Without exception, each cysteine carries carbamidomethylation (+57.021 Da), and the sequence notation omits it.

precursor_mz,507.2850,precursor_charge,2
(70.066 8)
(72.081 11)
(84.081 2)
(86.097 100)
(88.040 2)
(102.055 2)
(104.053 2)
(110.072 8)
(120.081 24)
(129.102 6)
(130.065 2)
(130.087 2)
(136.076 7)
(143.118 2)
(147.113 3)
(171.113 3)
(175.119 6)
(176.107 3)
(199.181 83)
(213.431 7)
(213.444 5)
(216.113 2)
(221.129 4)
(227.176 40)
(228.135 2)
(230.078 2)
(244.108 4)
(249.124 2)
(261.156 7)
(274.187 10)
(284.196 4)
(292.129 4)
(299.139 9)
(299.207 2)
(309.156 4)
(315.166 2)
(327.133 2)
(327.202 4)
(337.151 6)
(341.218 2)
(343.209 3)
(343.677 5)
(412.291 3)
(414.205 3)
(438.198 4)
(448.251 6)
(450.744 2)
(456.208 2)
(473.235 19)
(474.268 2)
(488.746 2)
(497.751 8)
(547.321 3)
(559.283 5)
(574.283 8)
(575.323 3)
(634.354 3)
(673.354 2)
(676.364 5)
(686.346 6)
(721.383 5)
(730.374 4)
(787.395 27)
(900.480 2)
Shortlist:
1. ILGGVTPDNK (prob. 0.99)
Modifications: none; Calculated mass: 1012.5553 Da; Intensity explained: 66%; Cleavages seen: 8 of 9; Measured neutral mass: 1012.555 Da; Order not shown by the fragments: P7-D8
Peak identities: 86.097 [imm(L/I)] | 199.181 [a2] | 227.176 [b2] | 787.395 [y8] | 473.235 [y4] | 72.081 [imm(V)] | 574.283 [y5] | 70.066 [imm(P)] | 261.156 [y2] | 129.102 [y1-18] | 284.196 [b3] | 730.374 [y7] | 327.202 [int. LGGV] | 147.113 [y1] | 171.113 [int. LG] | 88.040 [imm(D)] | 341.218 [b4] | 84.081 [imm(K-17)] | 228.135 [int. LGG] | 456.208 [y4-17] | 230.078 [int. DN] | 315.166 [int. GGVT] | 143.118 [int. LG-28] | 327.133 [int. PDN] | 900.480 [y9] | 450.744 [y9(2+)] | 130.087 [y1-17] | 673.354 [y6]

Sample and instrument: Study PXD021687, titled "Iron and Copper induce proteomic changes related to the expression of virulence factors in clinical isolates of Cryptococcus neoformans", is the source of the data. organism=Cryptococcus neoformans VNI. The sample: strain: clinical isolate 2807 (VNI); material: cytoplasmic protein extract of yeast cells; medium: minimal medium. Protein digestion was performed with trypsin. These spectra were measured on Q Exactive HF.